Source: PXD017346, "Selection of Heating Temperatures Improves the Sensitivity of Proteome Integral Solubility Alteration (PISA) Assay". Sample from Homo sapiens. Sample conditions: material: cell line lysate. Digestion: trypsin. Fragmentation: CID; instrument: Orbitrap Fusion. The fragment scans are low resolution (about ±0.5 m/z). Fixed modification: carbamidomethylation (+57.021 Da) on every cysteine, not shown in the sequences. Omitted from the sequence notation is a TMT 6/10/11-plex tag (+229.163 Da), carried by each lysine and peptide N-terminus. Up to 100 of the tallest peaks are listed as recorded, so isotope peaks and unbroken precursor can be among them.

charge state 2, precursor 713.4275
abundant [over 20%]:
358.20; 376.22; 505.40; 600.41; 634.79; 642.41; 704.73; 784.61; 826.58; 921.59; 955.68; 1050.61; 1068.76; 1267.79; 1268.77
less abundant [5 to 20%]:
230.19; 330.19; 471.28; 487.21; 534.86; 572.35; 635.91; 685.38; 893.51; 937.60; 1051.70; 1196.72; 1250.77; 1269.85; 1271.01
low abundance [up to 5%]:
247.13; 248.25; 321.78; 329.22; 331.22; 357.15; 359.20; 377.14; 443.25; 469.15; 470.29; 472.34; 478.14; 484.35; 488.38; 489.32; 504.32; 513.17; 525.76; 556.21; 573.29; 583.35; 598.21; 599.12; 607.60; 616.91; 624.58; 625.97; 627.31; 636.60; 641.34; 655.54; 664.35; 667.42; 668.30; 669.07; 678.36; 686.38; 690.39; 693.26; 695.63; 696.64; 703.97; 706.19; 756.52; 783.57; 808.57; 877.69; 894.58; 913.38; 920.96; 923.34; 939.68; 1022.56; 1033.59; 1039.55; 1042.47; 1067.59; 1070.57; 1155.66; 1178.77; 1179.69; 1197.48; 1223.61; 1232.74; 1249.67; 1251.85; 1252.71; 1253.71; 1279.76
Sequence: QLEIAHEK
Confidence: 0.99
Alternative assignments: none in contention
PTMs: only the fixed ones
Monoisotopic mass: 1424.8393 Da
Precursor mass error: +0.8 ppm
Share of listed intensity explained: 68%
Cleavages seen: 6 of 7
Source protein: Alpha-2-macroglobulin receptor-associated protein (LRPAP1, P30533)
Location: 297-304
Protein's organism: Homo sapiens
Observed mass: 1424.840 Da
Residues whose order the peaks leave open: I4-A5
Identified fragments:
b3	600.41
y3	642.41
y7	1068.76
b5	784.61
y5	826.58
y2	505.40
y1	376.22
precursor-18^2	704.73
b1	358.20
y6	955.68
b7	1050.61
b6	921.59
b2	471.28
a1	330.19
a4	685.38
a6	893.51
y6-18	937.60
a3	572.35
y7^2	534.86
a2	443.25
a7	1022.56
b1 M+1	359.20
y1 M+1	377.14
b2 M+1	472.34